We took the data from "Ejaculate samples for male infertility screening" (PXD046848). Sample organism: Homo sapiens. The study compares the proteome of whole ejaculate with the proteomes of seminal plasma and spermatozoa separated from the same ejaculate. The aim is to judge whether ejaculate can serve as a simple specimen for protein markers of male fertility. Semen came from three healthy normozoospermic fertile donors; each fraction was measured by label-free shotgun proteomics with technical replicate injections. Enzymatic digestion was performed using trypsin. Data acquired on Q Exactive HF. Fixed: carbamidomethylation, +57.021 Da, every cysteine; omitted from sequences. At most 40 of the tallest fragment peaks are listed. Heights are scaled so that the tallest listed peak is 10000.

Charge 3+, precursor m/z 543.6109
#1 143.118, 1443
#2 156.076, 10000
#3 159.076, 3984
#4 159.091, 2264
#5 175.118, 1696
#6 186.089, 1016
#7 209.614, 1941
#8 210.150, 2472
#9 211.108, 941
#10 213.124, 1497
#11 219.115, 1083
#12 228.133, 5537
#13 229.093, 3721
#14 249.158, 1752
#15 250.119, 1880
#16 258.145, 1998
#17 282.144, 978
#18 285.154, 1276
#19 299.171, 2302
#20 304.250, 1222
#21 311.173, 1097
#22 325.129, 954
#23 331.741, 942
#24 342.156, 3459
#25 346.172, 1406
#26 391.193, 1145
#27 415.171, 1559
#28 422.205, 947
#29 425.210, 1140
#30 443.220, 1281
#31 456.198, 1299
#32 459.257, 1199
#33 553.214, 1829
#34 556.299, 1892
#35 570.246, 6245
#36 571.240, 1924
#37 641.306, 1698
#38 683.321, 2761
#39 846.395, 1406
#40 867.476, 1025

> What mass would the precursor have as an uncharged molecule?
Take the m/z, subtract 1.00728, multiply what remains by 3, and you get 1627.811 Da.

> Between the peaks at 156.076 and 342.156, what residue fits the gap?
gap=186.080; residue=tryptophan (W); residue mass=186.079

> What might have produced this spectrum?
SAVQGLLNYINNWH
Probability: 0.99

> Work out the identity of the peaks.
156.076 (y1), 159.076 (b2), 159.091 (W immonium), 228.133 (VQ internal), 229.093 (NN internal), 258.145 (b3), 285.154 (VQG internal), 299.171 (AVQ internal), 342.156 (y2), 415.171 (NNW internal), 425.210 (b5-H2O), 443.220 (b5), 456.198 (y3), 553.214 (y4-NH3), 556.299 (b6), 570.246 (y4), 683.321 (y5), 846.395 (y6)